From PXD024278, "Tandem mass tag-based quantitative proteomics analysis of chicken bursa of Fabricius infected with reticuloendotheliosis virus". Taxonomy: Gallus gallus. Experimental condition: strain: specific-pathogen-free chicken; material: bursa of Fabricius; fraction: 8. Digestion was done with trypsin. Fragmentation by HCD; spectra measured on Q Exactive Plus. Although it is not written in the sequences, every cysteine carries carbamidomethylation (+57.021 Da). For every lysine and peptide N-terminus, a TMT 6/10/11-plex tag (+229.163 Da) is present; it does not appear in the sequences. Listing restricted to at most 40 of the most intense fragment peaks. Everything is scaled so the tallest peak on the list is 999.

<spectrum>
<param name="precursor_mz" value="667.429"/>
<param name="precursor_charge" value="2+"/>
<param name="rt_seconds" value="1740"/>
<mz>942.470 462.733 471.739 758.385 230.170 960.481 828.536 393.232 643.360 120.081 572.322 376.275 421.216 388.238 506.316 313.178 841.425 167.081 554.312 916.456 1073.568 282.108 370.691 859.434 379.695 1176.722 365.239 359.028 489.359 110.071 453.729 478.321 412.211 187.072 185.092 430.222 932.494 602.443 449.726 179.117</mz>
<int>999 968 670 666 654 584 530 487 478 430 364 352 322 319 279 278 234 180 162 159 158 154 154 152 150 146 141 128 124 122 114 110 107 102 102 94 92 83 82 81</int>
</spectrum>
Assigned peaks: y1 = 376.28, y2 = 489.36, y3 = 602.44, y5 = 828.54, b1 = 393.23, b2 = 506.32, a1 = 365.24, a2 = 478.32, cleaved tag = 230.17
Sequence: YLPEIIK
Confidence in the match: confident, 98%
Mods: only the fixed ones
Molecular formula: C59[13C]8H110N10[15N]2O15
Monoisotopic mass: 1332.8423 Da
Bond coverage: 5 of 6
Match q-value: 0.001
Taxon: Gallus gallus
Neutral mass: 1332.843 Da
Residues whose order the peaks leave open: P3-E4